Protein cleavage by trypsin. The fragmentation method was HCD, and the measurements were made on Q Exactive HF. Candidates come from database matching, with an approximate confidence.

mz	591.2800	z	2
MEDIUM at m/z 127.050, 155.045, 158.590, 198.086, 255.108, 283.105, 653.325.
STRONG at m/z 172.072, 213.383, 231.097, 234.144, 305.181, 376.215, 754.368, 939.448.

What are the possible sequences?
GNAGQTNYAASK
Assignment confidence: 0.99

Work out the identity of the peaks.
m/z 155.045: b2-NH3
m/z 172.072: b2
m/z 234.144: y2
m/z 283.105: b4-NH3
m/z 305.181: y3
m/z 376.215: y4
m/z 653.325: y6
m/z 754.368: y7
m/z 939.448: y9

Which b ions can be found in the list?
b2.

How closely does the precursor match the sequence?
-1.5 ppm, based on a calculated m/z of 591.2809.

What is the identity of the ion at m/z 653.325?
The peak at m/z 653.325 comes from y6, that is, the last 6 residues (NYAASK), charge 1+.

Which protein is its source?
3-oxoacyl-[acyl-carrier-protein] reductase (SAMN05192545_1544, A0ABY0UDX7, Maribacter dokdonensis), residues 150 to 161; the same sequence is also encoded elsewhere (other genes: 2).